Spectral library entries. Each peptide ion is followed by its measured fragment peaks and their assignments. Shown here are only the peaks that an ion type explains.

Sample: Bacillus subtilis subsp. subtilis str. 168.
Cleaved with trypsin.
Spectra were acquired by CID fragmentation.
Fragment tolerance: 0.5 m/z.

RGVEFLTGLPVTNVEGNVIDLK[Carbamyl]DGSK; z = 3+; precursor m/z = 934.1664
406.31 12 y4, 577.40 15 y5, 702.56 13 b6, 742.65 43 b14++, 805.45 42 y7,
835.74 15 b16++, 860.63 11 b8, 892.84 23 b17++, 914.45 35 y17++, 918.56 72 y8,
973.63 100 b9, 974.69 36 b9 M+1, 998.95 19 b19++, 1017.66 14 y9, 1056.09 16 b20++,
1112.56 18 b21++, 1169.77 21 b11, 1188.72 21 y11, 1189.73 16 y11 M+1, 1270.77 12 b12,
1317.73 30 y12
Confidence in the match: fairly high, 90%

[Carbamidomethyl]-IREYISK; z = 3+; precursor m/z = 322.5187
129.08 7 y1-H2O, 136.03 13 imm. Y, 143.08 38 a1, 147.14 5 y1, 164.11 6 b2++,
174.11 6 y3++, 216.09 5 y2-H2O, 228.58 10 b3++, 234.15 42 y2, 255.73 5 y4++,
310.32 18 b4++ or b2-NH3, 316.56 19 precursor-H2O+++, 330.30 7 y3-NH3, 347.27 45 y3, 389.32 20 y6-H2O++,
398.24 100 y6++, 456.30 23 b3, 510.43 9 y4, 619.37 22 b4, 639.48 10 y5
Confidence in the match: fairly high, 85%